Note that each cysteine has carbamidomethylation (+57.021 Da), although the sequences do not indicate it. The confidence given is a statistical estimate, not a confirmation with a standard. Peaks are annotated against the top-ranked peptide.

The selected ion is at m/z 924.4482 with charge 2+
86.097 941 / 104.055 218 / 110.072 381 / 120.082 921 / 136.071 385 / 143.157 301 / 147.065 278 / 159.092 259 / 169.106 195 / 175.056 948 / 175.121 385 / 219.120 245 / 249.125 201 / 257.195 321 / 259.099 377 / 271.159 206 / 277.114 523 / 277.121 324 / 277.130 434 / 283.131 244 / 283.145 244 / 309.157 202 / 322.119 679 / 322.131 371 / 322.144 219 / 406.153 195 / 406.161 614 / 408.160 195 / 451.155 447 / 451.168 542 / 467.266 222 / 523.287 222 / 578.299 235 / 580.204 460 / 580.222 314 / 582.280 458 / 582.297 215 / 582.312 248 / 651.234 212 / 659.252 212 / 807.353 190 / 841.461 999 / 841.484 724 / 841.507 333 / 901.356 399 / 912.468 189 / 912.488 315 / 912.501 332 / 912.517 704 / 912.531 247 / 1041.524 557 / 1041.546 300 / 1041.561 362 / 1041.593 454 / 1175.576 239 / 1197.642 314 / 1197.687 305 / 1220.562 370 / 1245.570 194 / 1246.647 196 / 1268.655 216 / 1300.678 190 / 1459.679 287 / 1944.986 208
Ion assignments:
| m/z | ion |
|---|---|
| 86.097 | imm L/I |
| 104.055 | imm M |
| 120.082 | imm F |
| 175.056 | b1 |
| 322.119 | b2 |
| 406.161 | FEE internal |
| 451.168 | b3 |
| 467.266 | PANLA internal |
| 580.204 | b4 |
| 651.234 | b5 |
| 841.484 | y8 |
| 912.517 | y9 |
| 1041.561 | y10 |
| 1197.642 | y12 |
Matches:
1. [Carbamyl]-MFEEAGVEAPANLADLK (0.90)
Modified residues: carbamylation on the N-terminus; Matched intensity: 34%; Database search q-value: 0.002; Protein match: Maltodextrin ABC transporter, substrate-binding protein MdxE (SGL43_01338, A0ABM9GUI5); Position in protein: 161-177; Measured neutral mass: 1846.882 Da

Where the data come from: Sample source (organism): Streptomyces globisporus. The sample: material: mycelium; setting: rhizosphere isolate of wild medicinal plants; medium: ISP-4 broth; time: 3 days growth; extract: intracellular proteins, tryptic digest. Peptides were generated by digestion with trypsin. Spectrometer: TripleTOF 5600.